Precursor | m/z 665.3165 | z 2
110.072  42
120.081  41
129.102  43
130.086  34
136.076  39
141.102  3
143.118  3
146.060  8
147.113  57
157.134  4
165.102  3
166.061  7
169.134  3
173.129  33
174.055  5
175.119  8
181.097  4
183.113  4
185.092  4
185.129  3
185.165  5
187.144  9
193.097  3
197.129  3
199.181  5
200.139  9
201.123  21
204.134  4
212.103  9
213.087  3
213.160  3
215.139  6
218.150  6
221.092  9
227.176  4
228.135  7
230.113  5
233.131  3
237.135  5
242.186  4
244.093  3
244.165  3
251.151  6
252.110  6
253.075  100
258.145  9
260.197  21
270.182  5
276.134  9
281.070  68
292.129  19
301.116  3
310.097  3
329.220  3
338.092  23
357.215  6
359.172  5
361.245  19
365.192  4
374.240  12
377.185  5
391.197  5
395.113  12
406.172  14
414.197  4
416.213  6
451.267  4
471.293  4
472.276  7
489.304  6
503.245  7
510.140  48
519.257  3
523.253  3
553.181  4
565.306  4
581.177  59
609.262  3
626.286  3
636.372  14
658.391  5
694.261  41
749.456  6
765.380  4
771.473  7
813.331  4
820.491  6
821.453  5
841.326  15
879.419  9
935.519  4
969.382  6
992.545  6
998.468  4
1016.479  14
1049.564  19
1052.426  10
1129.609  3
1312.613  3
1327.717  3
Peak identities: 110.072 H immonium, 120.081 F immonium, 129.102 y(1)-H2O, 130.086 y(1)-NH3, 147.113 y(1), 157.134 int. AL-CO, 185.129 int. AL, 187.144 int. TL-CO, 197.129 int. TL-H2O, 212.103 int. QT-H2O, 215.139 int. TL, 230.113 int. QT, 242.186 y(2)-H2O, 244.093 int. GDA, 252.110 int. HGG, 253.075 a(2), 260.197 y(2), 276.134 int. FQ, 281.070 b(2), 301.116 int. GGDA, 310.097 a(3), 338.092 b(3), 359.172 int. FQT-H2O, 361.245 y(3), 377.185 int. FQT, 395.113 b(4), 471.293 y(4)-H2O, 472.276 y(4)-NH3, 489.304 y(4), 510.140 b(5), 553.181 a(6), 581.177 b(6), 636.372 y(5), 694.261 b(7), 749.456 y(6), 813.331 a(8), 820.491 y(7), 841.326 b(8), 935.519 y(8), 969.382 b(9), 992.545 y(9), 1049.564 y(10), 1052.426 b(10)-H2O
Assignment: C[+39.9949]HGGDALFQTLK
Confidence in the match: 75%
Next best: something else [25%]

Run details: The study covers Spodoptera frugiperda and Trichoplusia ni. Recorded for this sample: strain: Sf21; material: cells; extract: tryptic peptides, high pH reversed-phase prefractionated; method: MaxQuant Andromeda peak list, HCD FTMS. Digestion protease: trypsin. These are deconvoluted peaks, so an ion of higher charge, the precursor included, can appear at its 1+ m/z.